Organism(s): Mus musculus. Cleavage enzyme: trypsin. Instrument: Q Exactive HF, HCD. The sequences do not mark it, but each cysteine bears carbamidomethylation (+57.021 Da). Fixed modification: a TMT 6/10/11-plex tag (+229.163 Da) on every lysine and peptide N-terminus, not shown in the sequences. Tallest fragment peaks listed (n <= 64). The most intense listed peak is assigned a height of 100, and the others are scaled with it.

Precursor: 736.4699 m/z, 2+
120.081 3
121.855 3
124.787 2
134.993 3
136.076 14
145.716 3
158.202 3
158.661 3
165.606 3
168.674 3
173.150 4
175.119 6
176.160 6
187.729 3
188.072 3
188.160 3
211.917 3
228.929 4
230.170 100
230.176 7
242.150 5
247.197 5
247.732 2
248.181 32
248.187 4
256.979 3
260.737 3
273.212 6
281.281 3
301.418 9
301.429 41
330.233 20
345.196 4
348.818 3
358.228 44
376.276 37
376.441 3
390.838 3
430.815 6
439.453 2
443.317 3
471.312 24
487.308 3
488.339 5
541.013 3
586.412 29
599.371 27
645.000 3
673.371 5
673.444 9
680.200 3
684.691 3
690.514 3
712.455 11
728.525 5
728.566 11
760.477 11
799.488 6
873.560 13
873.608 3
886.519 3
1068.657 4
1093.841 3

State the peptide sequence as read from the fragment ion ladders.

In neutral form, the 2+ precursor at m/z 736.4699 has a mass of 1470.925 Da.

From a start of water plus a proton (19.018), the y ions read from the C-terminal end:
y1 376.276: +357.258 = K(+229.16)
y3 586.412: +210.136 = tentatively L/I + P, order unknown
y4 673.444: +87.032 = S
y5 760.477: +87.033 = S
y6 873.560: +113.083 = L/I
Interval from the last y ion to the full peptide (MH+): 598.37 = a stretch that the mass alone does not identify

b ions: N-terminus first, starting mass one proton (1.007):
b1 358.228: +357.221 = Q with the terminal +229.16
b2 471.312: +113.084 = L/I
b3 599.371: +128.059 = Q
b4 712.455: +113.084 = L/I
b5 799.488: +87.033 = S
b6 886.519: +87.031 = S
Gap from the last b ion to MH+ - H2O: 567.40 = a stretch that the mass alone does not identify

From these steps alone: QLQLSS(210.136 Da)K. Each L may be isoleucine.

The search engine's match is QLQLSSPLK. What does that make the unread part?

210.136: PL, 210.137 by calculation
The peptide's calculated mass is 1470.918 Da.

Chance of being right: 99%
Matched peaks: 230.170 cleaved tag; 330.233 a1; 358.228 b1; 376.276 y1; 443.317 a2; 471.312 b2; 586.412 y3; 599.371 b3; 673.444 y4; 712.455 b4; 760.477 y5; 799.488 b5; 873.560 y6; 886.519 b6